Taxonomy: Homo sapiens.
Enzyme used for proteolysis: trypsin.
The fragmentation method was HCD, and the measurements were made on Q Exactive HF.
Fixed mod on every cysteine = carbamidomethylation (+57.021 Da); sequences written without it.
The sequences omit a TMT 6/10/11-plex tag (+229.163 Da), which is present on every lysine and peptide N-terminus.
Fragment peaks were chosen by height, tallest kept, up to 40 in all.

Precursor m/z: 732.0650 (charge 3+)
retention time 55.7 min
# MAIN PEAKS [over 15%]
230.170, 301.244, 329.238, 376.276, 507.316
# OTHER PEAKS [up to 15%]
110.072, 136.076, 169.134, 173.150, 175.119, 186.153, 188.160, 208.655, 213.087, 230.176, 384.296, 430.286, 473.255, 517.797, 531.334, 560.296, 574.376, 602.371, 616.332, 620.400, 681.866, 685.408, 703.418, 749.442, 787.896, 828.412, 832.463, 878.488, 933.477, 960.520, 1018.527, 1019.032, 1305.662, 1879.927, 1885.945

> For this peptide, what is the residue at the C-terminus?
Lysine (K).

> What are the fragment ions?
230.17 tag ion | 376.28 y1+ | 301.24 a1+ | 329.24 b1+ | 507.32 y2+ | 602.37 b4+ | 620.40 y3+ | 703.42 b5+ | 832.46 b6+ | 531.33 b3+ | 574.38 a4+ | 430.29 b2+ | 933.48 y14++ | 749.44 y4+ | 960.52 b7+ | 878.49 y5+ | 787.90 b12++ | 517.80 y6++ | 681.87 y9++ | 685.41 b5-H2O+

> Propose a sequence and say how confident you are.
VTTATEQAEREEIMK - 0.99

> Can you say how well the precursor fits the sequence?
The m/z calculates to 732.0645, so the error is +0.7 ppm.

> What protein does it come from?
Protein numb homolog (NUMB, P49757), residues 197 to 211.

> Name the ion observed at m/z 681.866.
Ion: y9++. m/z: 681.866. Corresponds to the last 9 residues (QAEREEIMK), charge 2+.